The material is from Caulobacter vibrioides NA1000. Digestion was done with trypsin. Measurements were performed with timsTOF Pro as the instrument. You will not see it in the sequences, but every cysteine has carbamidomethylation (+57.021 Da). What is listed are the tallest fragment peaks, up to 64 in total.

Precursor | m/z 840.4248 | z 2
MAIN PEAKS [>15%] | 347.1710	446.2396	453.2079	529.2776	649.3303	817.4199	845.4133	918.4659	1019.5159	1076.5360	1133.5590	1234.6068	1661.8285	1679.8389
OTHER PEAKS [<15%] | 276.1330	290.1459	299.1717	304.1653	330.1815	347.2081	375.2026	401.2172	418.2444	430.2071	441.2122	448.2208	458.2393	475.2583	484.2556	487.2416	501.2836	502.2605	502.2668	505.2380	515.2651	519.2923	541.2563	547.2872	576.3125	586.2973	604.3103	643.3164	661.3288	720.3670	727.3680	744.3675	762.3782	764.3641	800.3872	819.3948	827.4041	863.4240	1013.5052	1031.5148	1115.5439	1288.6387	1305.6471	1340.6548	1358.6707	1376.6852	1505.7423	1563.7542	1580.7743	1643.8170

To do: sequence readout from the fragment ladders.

Precursor (2+) at m/z 840.4248: neutral mass 1678.835 Da.

From the C-terminus, the y series, with water plus one proton (19.018) as its origin:
y2 290.1459: +271.1281 = a mass that would fit D + R
y3 453.2079: +163.0620 = Y
y5 649.3303: +196.1224 = a mass that would fit P + V
y6 720.3670: +71.0367 = A
y7 817.4199: +97.0529 = P
y8 918.4659: +101.0460 = T
y9 1019.5159: +101.0500 = T
y10 1076.5360: +57.0201 = G
y11 1133.5590: +57.0230 = G
y12 1234.6068: +101.0478 = T
y13 1305.6471: +71.0403 = A
y14 1376.6852: +71.0381 = A
y16 1580.7743: +204.0891 = a mass that would fit F + G
Mass difference, last y ion to MH+: 99.07 = V

b ions: N-terminus first, starting mass one proton (1.007):
b? 304.1653: +303.1580 = a mass that would fit F + R
b? 375.2026: +71.0373 = A
b? 446.2396: +71.0370 = A
b? 547.2872: +101.0476 = T
b? 604.3103: +57.0231 = G
b? 661.3288: +57.0185 = G
b? 762.3782: +101.0494 = T
b? 863.4240: +101.0458 = T
b? 1031.5148: +168.0908 = a mass that would fit A + P

What the steps support is V<gap 204.0891>AATGGTTPA<gap 196.1224>Y<gap 271.1281>; they leave the rest open.

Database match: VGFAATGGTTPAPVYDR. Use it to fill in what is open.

204.0891 = GF (calculated 204.090)
196.1224 = PV (calculated 196.121)
271.1281 = DR (calculated 271.128)
Whole peptide: calculated 1678.831 Da, measured 1678.835.

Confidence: 0.99
Peak assignments: 290.1459 y2, 453.2079 y3, 649.3303 y5, 720.3670 y6, 817.4199 y7, 918.4659 y8, 1019.5159 y9, 1076.5360 y10, 1133.5590 y11, 1234.6068 y12, 1305.6471 y13, 1376.6852 y14, 1580.7743 y16, 304.1653 b3, 375.2026 b4, 446.2396 b5, 547.2872 b6, 604.3103 b7, 661.3288 b8, 762.3782 b9, 863.4240 b10, 1031.5148 b12, 800.3872 y7-NH3, 1115.5439 y11-H2O, 1358.6707 y14-H2O, 1563.7542 y16-NH3, 529.2776 b6-H2O, 586.2973 b7-H2O, 643.3164 b8-H2O, 744.3675 b9-H2O, 845.4133 b10-H2O, 1013.5052 b12-H2O, 347.2081 a4, 418.2444 a5, 519.2923 a6, 576.3125 a7, 1679.8389 parent, 276.1330 int(GFA), 347.1710 int(GFAA)